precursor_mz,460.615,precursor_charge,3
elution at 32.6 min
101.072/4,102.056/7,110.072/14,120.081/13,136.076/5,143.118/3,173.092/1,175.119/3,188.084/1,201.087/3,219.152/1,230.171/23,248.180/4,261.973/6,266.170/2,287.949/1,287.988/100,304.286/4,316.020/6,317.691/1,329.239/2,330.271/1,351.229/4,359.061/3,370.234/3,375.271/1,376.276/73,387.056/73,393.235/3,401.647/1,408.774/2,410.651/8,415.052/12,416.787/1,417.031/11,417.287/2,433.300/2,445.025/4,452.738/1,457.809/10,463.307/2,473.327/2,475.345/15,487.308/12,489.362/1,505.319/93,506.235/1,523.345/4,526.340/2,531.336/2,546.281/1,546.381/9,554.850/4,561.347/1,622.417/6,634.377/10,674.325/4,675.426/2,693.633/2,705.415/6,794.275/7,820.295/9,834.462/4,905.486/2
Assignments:
m/z 376.276: y1
m/z 475.345: y2
m/z 546.381: y3
m/z 675.426: y4
m/z 393.235: b1
m/z 634.377: b3
m/z 705.415: b4
m/z 834.462: b5
m/z 905.486: b6
m/z 101.072: immonium Q
m/z 102.056: immonium E
m/z 136.076: immonium Y
m/z 230.171: intact tag
Matches:
1) (tmt)-YLQAEAVK(tmt) [99%]
Modifications: a TMT 6/10/11-plex tag on the N-terminus and a TMT 6/10/11-plex tag on K8; Calculated mass: 1378.8226 Da; Explained intensity: 26%; Bond coverage: 6 of 7; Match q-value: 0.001; Protein match: SUMO specific peptidase 3 (Senp3, A0A8I6AGU4); Species: Rattus norvegicus

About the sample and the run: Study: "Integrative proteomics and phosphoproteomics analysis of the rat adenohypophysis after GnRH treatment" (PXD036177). Sample from Rattus norvegicus. Adenohypophysis lysed in 8 M urea, reduced, alkylated, trypsin digested, TMT labelled, high-pH reverse-phase fractionated, IMAC phosphopeptide enrichment; EASY-nLC 1200 nanoLC coupled to Q Exactive HF-X, DDA, MaxQuant. The sample: material: adenohypophysis; multiplexed conditions: negative control and GnRH (gonadorelin) treated. Digestion: trypsin. Fragmentation by HCD.